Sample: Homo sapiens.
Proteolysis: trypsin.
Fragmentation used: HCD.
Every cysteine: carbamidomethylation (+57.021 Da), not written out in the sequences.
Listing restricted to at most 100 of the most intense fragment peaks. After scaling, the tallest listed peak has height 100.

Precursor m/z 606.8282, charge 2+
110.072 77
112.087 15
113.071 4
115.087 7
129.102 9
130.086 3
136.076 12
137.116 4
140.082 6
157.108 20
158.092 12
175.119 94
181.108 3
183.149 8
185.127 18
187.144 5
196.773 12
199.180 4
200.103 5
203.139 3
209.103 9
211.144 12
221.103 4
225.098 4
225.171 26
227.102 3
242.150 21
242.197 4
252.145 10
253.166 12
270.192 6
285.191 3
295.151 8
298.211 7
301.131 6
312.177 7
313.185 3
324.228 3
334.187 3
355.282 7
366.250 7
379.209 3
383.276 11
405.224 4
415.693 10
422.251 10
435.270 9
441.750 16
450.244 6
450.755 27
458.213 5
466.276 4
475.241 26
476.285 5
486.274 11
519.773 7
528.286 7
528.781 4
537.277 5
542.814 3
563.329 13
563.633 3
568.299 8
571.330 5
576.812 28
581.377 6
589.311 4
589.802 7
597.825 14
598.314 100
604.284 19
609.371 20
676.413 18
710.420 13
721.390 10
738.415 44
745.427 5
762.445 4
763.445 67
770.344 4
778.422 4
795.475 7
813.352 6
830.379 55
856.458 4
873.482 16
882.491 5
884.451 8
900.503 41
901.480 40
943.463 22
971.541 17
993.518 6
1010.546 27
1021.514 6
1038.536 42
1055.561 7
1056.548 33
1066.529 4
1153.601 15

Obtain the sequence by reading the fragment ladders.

Charge 2+ and m/z 606.8282 put the neutral mass of the precursor at 1211.642 Da.

y series read C-terminus first; origin at water plus a proton (19.018):
y1 175.119: +156.101 = R
y2 312.177: +137.058 = H
y3 475.241: +163.064 = Y
y4 604.284: +129.043 = E
y6 830.379: +226.095 = a gap that fits E + P (order open)
y7 943.463: +113.084 = L/I
y8 1056.548: +113.085 = L/I
MH+ minus the last y ion: 156.10 = R

b series (read from the N-terminus; start 1.007, a proton):
b2 270.192: +269.185 = a gap that fits L/I + R (order open)
b3 383.276: +113.084 = L/I
b5 609.371: +226.095 = a gap that fits E + P (order open)
b6 738.415: +129.044 = E
b7 901.480: +163.065 = Y
b8 1038.536: +137.056 = H
Interval from the last b ion to the full peptide (MH+ less H2O): 156.10 = R

Result: RLL<226.095>EYHR, incomplete where a mass is shown. Leu and Ile weigh the same, so both are written L.

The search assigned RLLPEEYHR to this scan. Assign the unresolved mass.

- PE: calculated 226.095, observed 226.095
The whole peptide comes to 1211.641 Da, against 1211.642 measured.

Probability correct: 99%
Peak annotations:
110.07: Imm-H
112.09: Imm-R-NH3
136.08: Imm-Y
157.11: y1-H2O
158.09: y1-NH3
175.12: y1
183.15: int LP-CO
211.14: int LP
227.10: int PE
242.20: a2
253.17: b2-NH3
270.19: b2
295.15: y2-NH3
301.13: int YH
312.18: y2
324.23: int LLP
355.28: a3
366.25: b3-NH3
383.28: b3
415.69: y6++
458.21: y3-NH3
475.24: y3
519.77: b8++
528.78: y8++
581.38: a5
597.83: precursor-H2O++
598.31: precursor-NH3++
604.28: y4
609.37: b5
710.42: a6
721.39: b6-NH3
738.42: b6
813.35: y6-NH3
830.38: y6
873.48: a7
884.45: b7-NH3
901.48: b7
943.46: y7
1010.55: a8
1021.51: b8-NH3
1038.54: b8
1056.55: y8